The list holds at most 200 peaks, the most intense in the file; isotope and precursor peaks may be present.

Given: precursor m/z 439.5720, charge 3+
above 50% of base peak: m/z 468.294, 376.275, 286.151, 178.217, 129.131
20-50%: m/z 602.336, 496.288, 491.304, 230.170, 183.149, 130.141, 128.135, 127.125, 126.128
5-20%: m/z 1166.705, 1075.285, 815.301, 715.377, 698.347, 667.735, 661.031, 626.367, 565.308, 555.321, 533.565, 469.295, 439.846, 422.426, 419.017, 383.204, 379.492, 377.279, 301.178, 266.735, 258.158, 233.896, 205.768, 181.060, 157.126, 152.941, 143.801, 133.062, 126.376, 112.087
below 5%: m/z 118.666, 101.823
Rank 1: [Acetyl]-SRPLSDQDK[TMT6plex]
Estimated confidence: 99%
Molecular formula: C52[13C]4H94N15[15N]O20
Precursor mass error: +0.5 ppm
Intensity explained: 65%
Cleavages seen: 6 of 8
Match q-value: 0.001
Taxon: Mus musculus
Neutral mass: 1315.694 Da
Residues whose order the peaks leave open: S1-R2, S5-D6
Ions assigned:
376.275 → y1 +K[TMT6plex]
491.304 → y2 +D
286.151 → b2 +[Acetyl]-SR
383.204 → b3 +P
496.288 → b4 +L
698.347 → b6 +SD
602.336 → y3-NH3
301.178 → y3-H2O²⁺
565.308 → b5-H2O
258.158 → a2
468.294 → a4
112.087 → R-NH3 immonium
230.170 → whole tag
126.128 → reporter
127.125 → reporter
128.135 → reporter
129.131 → reporter
130.141 → reporter
377.279 → y1 isotope
469.295 → a4 isotope

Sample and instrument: The material is from Mus musculus. Recorded for this sample: run type: fraction series; material: tibialis anterior muscle. The peptides result from digestion with trypsin. The spectra come from LTQ Orbitrap Elite, and fragmentation was by HCD.